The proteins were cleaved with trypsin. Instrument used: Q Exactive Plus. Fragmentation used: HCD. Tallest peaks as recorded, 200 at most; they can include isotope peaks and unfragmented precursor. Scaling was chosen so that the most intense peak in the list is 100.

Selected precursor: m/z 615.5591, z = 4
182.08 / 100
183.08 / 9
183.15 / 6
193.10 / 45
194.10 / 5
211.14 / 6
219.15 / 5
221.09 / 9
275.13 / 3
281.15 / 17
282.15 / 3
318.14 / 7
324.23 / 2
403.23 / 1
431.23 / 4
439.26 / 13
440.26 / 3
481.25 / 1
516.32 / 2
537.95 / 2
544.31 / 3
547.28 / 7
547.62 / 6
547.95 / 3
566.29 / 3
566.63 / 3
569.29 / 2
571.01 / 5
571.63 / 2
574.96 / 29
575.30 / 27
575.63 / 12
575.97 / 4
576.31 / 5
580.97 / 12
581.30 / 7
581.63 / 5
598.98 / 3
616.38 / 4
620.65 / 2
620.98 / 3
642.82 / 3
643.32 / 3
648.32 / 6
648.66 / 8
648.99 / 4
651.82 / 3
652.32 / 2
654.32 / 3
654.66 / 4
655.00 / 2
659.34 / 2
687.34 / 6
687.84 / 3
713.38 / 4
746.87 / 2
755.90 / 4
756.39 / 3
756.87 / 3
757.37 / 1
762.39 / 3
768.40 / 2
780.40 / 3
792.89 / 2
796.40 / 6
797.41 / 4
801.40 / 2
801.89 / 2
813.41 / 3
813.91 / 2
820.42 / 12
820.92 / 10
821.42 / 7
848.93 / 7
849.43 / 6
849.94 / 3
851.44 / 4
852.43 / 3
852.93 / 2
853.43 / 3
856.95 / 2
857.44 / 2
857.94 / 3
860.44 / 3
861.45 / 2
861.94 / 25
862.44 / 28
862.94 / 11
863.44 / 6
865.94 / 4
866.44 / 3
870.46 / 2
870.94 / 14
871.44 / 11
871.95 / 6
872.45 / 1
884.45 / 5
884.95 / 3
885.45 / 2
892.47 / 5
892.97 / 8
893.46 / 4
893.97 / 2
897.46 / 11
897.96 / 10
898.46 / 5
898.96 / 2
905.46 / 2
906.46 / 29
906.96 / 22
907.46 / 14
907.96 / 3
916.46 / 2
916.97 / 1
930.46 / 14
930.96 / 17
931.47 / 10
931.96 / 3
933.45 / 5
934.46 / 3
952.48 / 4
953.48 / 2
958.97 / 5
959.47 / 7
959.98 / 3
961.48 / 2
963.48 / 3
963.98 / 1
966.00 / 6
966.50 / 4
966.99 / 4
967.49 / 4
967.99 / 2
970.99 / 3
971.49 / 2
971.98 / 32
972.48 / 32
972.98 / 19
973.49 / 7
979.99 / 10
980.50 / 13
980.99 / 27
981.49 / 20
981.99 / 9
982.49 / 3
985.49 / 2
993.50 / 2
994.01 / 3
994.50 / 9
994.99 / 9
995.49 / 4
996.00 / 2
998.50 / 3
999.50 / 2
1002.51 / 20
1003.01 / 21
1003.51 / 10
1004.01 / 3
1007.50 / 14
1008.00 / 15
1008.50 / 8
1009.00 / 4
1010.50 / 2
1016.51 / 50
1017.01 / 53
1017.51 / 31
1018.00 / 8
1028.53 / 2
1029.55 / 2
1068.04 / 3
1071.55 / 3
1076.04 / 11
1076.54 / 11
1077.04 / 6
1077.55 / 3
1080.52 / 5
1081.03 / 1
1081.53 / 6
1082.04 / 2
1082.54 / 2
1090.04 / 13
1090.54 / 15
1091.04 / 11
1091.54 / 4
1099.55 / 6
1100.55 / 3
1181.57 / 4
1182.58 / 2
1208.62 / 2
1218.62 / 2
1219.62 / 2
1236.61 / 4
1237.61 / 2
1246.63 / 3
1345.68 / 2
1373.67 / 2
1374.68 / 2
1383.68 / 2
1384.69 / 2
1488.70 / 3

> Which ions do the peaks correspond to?
182.08 y1, 281.15 y2, 801.40 y21^3+, 221.09 b2, 318.14 b3, 431.23 b4, 544.31 b5, 659.34 b6, 796.40 b7, 933.45 b8, 1080.52 b9, 1181.57 b10, 865.94 b16^2+, 930.46 b17^2+, 620.65 b17^3+, 980.99 b18^2+, 654.32 b18^3+, 1016.51 b19^2+, 1090.04 b20^2+, 481.25 y4-H2O, 971.98 b18-H2O^2+, 1081.53 b20-NH3^2+, 193.10 a2, 403.23 a4, 516.32 a5, 768.40 a7, 905.46 a8, 183.15 int(PL-CO), 211.14 int(PL), 275.13 int(HH), 324.23 int(PLL), 439.26 int(PLLD), 576.31 int(PLLDH), 713.38 int(PLLDHH), 183.08 y1 13C, 194.10 a2 13C, 282.15 y2 13C, 440.26 int(PLLD) 13C, 620.98 b17^3+ 13C, 654.66 b18^3+ 13C, 655.00 b18^3+ 13C2, 866.44 b16^2+ 13C, 930.96 b17^2+ 13C, 931.47 b17^2+ 13C2, 931.96 b17^2+ 13C3, 934.46 b8 13C, 972.48 b18-H2O^2+ 13C, 972.98 b18-H2O^2+ 13C2, 973.49 b18-H2O^2+ 13C3, 981.49 b18^2+ 13C, 981.99 b18^2+ 13C2, 982.49 b18^2+ 13C3, 1017.01 b19^2+ 13C, 1017.51 b19^2+ 13C2, 1018.00 b19^2+ 13C3, 1090.54 b20^2+ 13C, 1091.04 b20^2+ 13C2, 1091.54 b20^2+ 13C3, 1182.58 b10 13C

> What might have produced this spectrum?
GYPLLDHHFTPRPGAAETAFVY
Estimated probability: 99%

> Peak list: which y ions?
y1, y2 and y21.

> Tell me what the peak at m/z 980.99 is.
The signal at m/z 980.99 corresponds to b18^2+, namely the first 18 residues (GYPLLDHHFTPRPGAAET), charge 2+.

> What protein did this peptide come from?
Soluble lytic murein transglycosylase SdpA (sdpA, A0A0H3C7P1), residues 512 to 533.